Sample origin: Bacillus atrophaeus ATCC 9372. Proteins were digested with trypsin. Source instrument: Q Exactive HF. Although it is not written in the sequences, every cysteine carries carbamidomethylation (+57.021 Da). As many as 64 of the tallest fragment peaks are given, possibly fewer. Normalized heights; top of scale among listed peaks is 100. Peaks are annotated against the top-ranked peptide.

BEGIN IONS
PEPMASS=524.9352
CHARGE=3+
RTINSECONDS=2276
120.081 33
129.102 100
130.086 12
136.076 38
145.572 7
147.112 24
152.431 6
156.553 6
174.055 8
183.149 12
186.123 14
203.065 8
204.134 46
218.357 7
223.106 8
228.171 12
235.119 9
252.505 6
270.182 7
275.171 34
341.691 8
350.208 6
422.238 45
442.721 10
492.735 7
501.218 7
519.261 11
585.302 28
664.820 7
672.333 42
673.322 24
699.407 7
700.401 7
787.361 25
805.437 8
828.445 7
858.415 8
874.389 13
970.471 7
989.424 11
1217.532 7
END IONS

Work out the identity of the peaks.
129.102 = y1-H2O+; 204.134 = y2+; 422.238 = y4+; 672.333 = y6+; 136.076 = immonium Y; 275.171 = y3+; 120.081 = immonium F; 585.302 = y5+; 787.361 = y7+; 673.322 = y12++; 147.112 = y1+; 186.123 = y2-H2O+; 874.389 = y8+; 130.086 = y1-NH3+; 228.171 = b2+; 989.424 = y9+; 519.261 = p-NH3+++; 442.721 = b8-NH3++; 203.065 = int DS; 341.691 = b6-NH3++; 1217.532 = y11+; 699.407 = b6+; 970.471 = b9-H2O+; 350.208 = b6++

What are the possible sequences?
KVKVEDSDSYFAGK (0.99)

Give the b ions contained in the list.
b2 and b6.